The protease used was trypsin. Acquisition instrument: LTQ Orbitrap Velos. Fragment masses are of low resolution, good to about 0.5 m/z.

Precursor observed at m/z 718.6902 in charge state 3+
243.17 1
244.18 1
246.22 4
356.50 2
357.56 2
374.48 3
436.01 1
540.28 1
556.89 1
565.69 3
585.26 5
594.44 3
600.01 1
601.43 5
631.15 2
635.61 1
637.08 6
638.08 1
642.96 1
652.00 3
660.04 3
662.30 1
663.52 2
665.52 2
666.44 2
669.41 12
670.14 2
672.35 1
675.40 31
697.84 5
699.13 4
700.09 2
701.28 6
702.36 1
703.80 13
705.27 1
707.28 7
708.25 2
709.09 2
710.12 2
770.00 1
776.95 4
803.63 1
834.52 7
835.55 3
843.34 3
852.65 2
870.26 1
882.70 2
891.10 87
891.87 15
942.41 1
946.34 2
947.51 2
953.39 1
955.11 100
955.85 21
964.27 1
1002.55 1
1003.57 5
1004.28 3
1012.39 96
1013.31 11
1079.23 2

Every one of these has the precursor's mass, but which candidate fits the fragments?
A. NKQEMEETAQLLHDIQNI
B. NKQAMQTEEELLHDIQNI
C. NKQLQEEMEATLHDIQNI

The answer is C.

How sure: secure, 99%
Peaks accounted for: y2 +NI (246.22), y12^2+ (707.28), b9^2+ (565.69), b10^2+ +A (601.43), b11^2+ +T (652.00), b13^2+ +LH (776.95), b15^2+ +DI (891.10), b16^2+ +Q (955.11), b17^2+ +N (1012.39), b17^3+ (675.40), y5-NH3 (585.26), b17-H2O^3+ or b17-NH3^3+ (669.41)